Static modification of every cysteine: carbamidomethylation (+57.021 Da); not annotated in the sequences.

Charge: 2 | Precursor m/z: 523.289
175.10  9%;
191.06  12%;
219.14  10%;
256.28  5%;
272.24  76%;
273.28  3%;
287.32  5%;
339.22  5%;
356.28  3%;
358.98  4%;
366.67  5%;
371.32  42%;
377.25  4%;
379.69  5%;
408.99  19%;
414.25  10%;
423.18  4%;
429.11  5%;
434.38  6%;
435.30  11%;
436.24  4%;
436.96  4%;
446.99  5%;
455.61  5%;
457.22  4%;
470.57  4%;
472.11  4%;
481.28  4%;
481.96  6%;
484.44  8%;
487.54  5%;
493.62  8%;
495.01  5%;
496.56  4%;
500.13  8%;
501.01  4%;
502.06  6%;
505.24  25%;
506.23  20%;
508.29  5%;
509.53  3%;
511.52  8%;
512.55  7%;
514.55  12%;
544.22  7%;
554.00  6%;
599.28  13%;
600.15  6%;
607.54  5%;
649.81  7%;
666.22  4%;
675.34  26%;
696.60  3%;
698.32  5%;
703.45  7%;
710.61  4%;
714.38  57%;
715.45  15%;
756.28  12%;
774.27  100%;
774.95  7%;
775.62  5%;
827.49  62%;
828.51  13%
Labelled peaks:
- y1, 175.10
- y2, 272.24
- y3, 371.32
- y4, 484.44
- y5, 599.28
- y6, 714.38
- y7, 827.49
- y7++, 414.25
- b2, 219.14
- b6, 675.34
- b7, 774.27
- b5-H2O, 544.22
- a2, 191.06
- prec-H2O++, 514.55
- y5 13C, 600.15
- y6 13C, 715.45
- y7 13C, 828.51
First choice: AFIDDLVPR
P(correct): 0.99
Molecular formula: C48H76N12O14 | Backbone bonds with an ion: 7 of 8 | Source protein: Thimet oligopeptidase A, putative (Tb07.8P12.250, Q57U35) | Protein positions: 293-301 | Species: Trypanosoma brucei | Precursor neutral mass: 1044.563 Da

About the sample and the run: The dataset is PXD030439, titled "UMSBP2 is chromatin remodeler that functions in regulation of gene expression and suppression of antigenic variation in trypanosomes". The analysed material came from Trypanosoma brucei. The sample: material: cell lysate; treatment: affinity pull-down with TbUMSBP2 bait; extract: high-salt eluate, SDS-PAGE gel band, tryptic digest. The protein sample was treated with trypsin for digestion. Fragmentation: CID; instrument: LTQ Orbitrap. MS2 resolution: low (0.5 m/z tolerance).